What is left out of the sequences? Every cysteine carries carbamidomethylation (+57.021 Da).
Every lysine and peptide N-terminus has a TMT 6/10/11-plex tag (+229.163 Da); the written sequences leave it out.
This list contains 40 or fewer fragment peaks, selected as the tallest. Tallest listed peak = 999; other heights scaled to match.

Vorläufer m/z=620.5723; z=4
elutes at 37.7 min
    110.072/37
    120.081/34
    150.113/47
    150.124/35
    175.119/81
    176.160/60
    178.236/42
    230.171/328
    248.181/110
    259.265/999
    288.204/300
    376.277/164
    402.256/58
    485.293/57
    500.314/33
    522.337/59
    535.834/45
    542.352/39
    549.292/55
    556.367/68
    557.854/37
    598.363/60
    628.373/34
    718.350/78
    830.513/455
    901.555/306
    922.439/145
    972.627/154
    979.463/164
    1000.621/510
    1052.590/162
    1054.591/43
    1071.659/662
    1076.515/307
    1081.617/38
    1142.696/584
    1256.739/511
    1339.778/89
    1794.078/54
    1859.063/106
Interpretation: KQDAVAANM(ox)PGGFSNNDIR
Estimated probability: 0.99
PTMs: oxidation on M9
Calculated monoisotopic mass: 2478.2691 Da
Precursor mass error: -3.6 ppm
Share of listed intensity explained: 66%
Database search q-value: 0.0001
Protein: Spore cortex-lytic enzyme (sleB, P50739)
Species: Bacillus subtilis
Order not shown by the fragments: K1-D3, G12-F13, S14-D17
Fragment ions: 120.081 [imm(F)] | 175.119 [y1] | 230.171 [whole tag] | 288.204 [y2] | 718.350 [y6] | 830.513 [b3] | 901.555 [b4] | 922.439 [y8] | 972.627 [a5] | 979.463 [y9] | 1000.621 [b5] | 1071.659 [b6] | 1076.515 [y10] | 1142.696 [b7] | 1256.739 [b8] | 1339.778 [b9-CH4SO]

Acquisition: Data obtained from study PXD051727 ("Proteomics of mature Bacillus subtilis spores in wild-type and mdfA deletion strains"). The biological material was derived from Bacillus subtilis PY79. Sample conditions: strain: PY79; material: mature spores; extract: high pH reversed-phase peptide fraction; fraction: 4. Enzyme: trypsin. Instrument = Orbitrap Fusion.